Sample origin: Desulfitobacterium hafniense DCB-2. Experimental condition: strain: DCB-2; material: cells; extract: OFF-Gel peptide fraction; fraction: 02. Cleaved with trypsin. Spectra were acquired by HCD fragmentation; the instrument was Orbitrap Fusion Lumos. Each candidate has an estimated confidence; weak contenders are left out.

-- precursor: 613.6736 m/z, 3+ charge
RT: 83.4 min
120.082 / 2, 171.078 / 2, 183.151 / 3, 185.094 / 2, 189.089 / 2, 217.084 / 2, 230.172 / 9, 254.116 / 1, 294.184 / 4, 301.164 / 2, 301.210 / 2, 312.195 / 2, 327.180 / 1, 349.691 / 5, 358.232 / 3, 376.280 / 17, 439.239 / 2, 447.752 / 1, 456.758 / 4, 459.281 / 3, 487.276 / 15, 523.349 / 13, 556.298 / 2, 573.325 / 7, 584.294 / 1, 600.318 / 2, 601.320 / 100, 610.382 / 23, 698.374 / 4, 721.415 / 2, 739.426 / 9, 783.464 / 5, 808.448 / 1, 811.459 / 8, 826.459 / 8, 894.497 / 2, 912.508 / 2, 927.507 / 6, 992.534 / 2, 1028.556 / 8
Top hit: (tmt)-AGENPLTTSESFK(tmt)
P(correct): 99%
Modifications: a TMT 6/10/11-plex tag on the N-terminus and a TMT 6/10/11-plex tag on K13
Molecular formula: C75[13C]8H133N17[15N]2O27
Theoretical neutral mass: 1837.9827 Da
Mass error: +8.8 ppm
Intensity explained: 90%
Protein match: Leucine--tRNA ligase (leuS, B8FUR3)
Species: Desulfitobacterium hafniense
Precursor neutral mass: 1837.999 Da
Order taken from the database: none
Peak annotations: 120.08 [immonium F]; 171.08 [internal TS-H2O]; 189.09 [internal TS]; 217.08 [internal SE]; 230.17 [intact tag]; 294.18 [internal PLT-H2O]; 301.21 [b1]; 312.20 [internal PLT]; 358.23 [b2]; 376.28 [y1]; 459.28 [a3]; 487.28 [b3]; 523.35 [y2]; 573.33 [a4]; 584.29 [b4-NH3]; 601.32 [b4]; 610.38 [y3]; 698.37 [b5]; 721.42 [y4-H2O]; 739.43 [y4]; 783.46 [a6]; 808.45 [y5-H2O]; 811.46 [b6]; 826.46 [y5]; 894.50 [b7-H2O]; 912.51 [b7]; 927.51 [y6]; 1028.56 [y7]